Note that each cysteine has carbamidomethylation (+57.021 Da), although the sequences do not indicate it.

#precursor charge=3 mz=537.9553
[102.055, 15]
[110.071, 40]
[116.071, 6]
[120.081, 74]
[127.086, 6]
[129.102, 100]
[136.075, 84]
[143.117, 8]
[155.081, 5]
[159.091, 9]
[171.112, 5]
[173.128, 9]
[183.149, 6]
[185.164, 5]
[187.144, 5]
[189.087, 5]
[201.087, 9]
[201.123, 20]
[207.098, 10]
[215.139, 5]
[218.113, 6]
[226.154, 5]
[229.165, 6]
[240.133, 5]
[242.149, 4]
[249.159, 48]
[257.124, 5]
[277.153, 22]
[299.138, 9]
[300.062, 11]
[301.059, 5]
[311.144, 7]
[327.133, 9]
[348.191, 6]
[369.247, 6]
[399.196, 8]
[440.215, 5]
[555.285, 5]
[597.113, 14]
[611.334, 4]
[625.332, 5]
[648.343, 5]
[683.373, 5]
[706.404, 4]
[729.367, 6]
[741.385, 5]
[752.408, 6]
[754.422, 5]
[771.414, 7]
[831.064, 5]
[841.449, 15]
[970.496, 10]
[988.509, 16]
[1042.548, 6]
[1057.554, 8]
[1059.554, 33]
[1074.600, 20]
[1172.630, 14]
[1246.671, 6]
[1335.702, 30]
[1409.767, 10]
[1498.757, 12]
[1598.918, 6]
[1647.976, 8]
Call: IYYLAFSAKSHIQA
Reliability: very high
Other contenders: -
Calculated mass: 1610.8457 Da
Intensity explained: 56%
Protein match: Translocon-associated protein subunit delta (SSR4, P51571)
Position in protein: 160-173
Organism: Homo sapiens
Residues the ladder does not order: S10-I12, Q13-A14
Peaks accounted for:
[102.055, 15] "?"
[110.071, 40] "imm. H"
[116.071, 6] "?"
[120.081, 74] "imm. F"
[127.086, 6] "?"
[129.102, 100] "?"
[136.075, 84] "imm. Y"
[143.117, 8] "?"
[155.081, 5] "?"
[159.091, 9] "?"
[171.112, 5] "?"
[173.128, 9] "?"
[183.149, 6] "?"
[185.164, 5] "?"
[187.144, 5] "?"
[189.087, 5] "?"
[201.087, 9] "y2-NH3+"
[201.123, 20] "?"
[207.098, 10] "?"
[215.139, 5] "?"
[218.113, 6] "y2+"
[226.154, 5] "?"
[229.165, 6] "?"
[240.133, 5] "?"
[242.149, 4] "internal-IQ"
[249.159, 48] "a2+"
[257.124, 5] "?"
[277.153, 22] "b2+"
[299.138, 9] "internal-YY-CO"
[300.062, 11] "?"
[301.059, 5] "?"
[311.144, 7] "?"
[327.133, 9] "internal-YY"
[348.191, 6] "internal-YLA"
[369.247, 6] "?"
[399.196, 8] "?"
[440.215, 5] "b3+"
[555.285, 5] "y5+"
[597.113, 14] "?"
[611.334, 4] "?"
[625.332, 5] "?"
[648.343, 5] "?"
[683.373, 5] "y6+"
[706.404, 4] "?"
[729.367, 6] "?"
[741.385, 5] "y13-NH3++"
[752.408, 6] "?"
[754.422, 5] "y7+"
[771.414, 7] "b6+"
[831.064, 5] "?"
[841.449, 15] "y8+"
[970.496, 10] "y9-H2O+"
[988.509, 16] "y9+"
[1042.548, 6] "?"
[1057.554, 8] "b9+"
[1059.554, 33] "y10+"
[1074.600, 20] "?"
[1172.630, 14] "y11+"
[1246.671, 6] "?"
[1335.702, 30] "y12+"
[1409.767, 10] "?"
[1498.757, 12] "y13+"
[1598.918, 6] "?"
[1647.976, 8] "?"

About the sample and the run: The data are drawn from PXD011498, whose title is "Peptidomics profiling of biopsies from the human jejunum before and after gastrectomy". The material is from Homo sapiens. Recorded for this sample: material: jejunum biopsy tissue; extract: peptides, guanidine HCl homogenate, acetonitrile precipitation, HLB solid phase extraction, reduced and alkylated. Enzyme field: none; sample not digested. Which instrument? Q Exactive.